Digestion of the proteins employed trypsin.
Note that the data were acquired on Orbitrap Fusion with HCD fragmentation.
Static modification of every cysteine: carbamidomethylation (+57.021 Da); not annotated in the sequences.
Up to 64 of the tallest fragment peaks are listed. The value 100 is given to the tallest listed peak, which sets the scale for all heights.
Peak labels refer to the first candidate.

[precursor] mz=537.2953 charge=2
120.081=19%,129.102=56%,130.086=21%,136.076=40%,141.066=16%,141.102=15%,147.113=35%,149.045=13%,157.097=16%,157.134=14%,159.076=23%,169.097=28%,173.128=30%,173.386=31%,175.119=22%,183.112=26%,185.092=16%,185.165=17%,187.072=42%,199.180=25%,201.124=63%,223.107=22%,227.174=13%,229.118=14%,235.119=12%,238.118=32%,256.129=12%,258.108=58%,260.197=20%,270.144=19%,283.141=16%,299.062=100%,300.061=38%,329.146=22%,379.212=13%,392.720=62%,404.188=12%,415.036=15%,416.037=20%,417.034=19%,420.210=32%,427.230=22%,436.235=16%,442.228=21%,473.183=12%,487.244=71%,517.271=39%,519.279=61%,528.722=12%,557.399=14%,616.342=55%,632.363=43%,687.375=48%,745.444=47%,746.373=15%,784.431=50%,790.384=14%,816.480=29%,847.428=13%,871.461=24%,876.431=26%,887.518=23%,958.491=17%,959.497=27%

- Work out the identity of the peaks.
  129.10 y1-H2O
130.09 y1-NH3
147.11 y1
159.08 a2
187.07 b2
258.11 b3
329.15 b4
420.21 y4
442.23 b5
519.28 y5
632.36 y6
745.44 y7
816.48 y8
887.52 y9

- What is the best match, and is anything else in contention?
  ADAALIVGTDK
Confidence: 0.99

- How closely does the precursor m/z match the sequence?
  Compared with the calculated m/z (537.2955), the error amounts to -0.4 ppm.

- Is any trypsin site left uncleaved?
  No site was missed.

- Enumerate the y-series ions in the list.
  y1, y4, y5, y6, y7, y8 and y9.

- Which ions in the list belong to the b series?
  b2, b3, b4 and b5.